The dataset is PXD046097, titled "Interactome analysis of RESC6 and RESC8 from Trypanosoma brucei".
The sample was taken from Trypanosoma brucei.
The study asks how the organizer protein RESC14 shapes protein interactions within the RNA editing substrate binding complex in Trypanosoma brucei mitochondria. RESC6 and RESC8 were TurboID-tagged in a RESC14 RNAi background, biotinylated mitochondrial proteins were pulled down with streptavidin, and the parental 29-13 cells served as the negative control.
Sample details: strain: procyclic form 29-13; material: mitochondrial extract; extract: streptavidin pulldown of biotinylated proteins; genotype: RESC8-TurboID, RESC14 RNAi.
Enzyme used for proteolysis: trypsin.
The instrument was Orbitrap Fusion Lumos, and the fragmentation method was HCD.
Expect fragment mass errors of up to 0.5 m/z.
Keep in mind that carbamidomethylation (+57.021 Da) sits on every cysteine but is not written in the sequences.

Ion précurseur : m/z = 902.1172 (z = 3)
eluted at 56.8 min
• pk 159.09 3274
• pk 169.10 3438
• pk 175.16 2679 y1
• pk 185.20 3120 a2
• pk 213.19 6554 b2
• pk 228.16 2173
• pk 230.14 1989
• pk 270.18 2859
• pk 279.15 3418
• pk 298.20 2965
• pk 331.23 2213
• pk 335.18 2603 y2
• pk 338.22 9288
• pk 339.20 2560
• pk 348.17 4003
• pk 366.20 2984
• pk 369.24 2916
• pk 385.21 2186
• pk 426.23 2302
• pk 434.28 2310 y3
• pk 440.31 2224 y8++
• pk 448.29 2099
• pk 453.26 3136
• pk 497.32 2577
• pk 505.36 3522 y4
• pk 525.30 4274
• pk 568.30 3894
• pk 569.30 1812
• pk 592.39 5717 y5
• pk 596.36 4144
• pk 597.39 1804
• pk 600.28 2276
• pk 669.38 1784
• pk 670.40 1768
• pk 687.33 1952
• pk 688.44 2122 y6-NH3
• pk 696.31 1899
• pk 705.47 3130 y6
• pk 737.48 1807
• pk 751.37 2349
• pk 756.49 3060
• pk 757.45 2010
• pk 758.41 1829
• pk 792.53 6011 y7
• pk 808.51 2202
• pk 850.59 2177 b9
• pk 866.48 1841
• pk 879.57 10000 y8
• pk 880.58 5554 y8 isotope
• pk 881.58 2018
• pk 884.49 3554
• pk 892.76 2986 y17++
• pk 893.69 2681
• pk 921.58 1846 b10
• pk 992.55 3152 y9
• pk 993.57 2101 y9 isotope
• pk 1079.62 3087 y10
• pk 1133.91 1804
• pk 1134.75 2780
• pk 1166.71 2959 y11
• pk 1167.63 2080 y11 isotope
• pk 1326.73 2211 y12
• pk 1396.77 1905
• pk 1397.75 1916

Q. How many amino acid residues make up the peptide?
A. The peptide has 27 residues.

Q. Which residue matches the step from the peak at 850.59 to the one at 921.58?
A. The difference is 70.99, which corresponds to alanine (A), residue mass 71.04.

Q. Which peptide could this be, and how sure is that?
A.
- VLIPAEAGVAPDGTSCSSLSSLSAVCR | 99%

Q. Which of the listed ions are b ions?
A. b2, b9 and b10.

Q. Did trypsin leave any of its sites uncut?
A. None present.

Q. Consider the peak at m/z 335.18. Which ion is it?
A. m/z 335.18: y2, the last 2 residues (CR), charge 1+.

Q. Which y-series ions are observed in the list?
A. y1, y2, y3, y4, y5, y6, y7, y8, y9, y10, y11, y12 and y17.